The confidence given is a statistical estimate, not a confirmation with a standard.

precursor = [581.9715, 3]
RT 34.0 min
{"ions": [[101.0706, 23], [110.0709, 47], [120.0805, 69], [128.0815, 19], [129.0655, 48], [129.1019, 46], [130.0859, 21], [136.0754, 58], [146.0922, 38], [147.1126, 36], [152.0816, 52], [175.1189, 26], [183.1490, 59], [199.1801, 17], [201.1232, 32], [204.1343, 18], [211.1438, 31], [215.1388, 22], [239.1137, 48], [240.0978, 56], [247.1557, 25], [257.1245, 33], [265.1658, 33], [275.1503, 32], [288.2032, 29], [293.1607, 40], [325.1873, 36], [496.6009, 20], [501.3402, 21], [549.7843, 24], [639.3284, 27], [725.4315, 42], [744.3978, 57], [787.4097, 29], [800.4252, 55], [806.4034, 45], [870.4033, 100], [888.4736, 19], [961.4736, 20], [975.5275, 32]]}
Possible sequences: no peptide assigned
Measured neutral mass: 1742.893 Da

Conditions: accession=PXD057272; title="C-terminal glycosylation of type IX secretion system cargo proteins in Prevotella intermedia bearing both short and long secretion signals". The sample analysed here came from Prevotella intermedia ATCC 25611 = DSM 20706. Experimental condition: strain: ATCC 25611; medium: brain-heart infusion and tryptic soy broth with hemin, vitamin K and cysteine; time: 24 h growth. Digested with trypsin. MS/MS acquired on Orbitrap Fusion Lumos.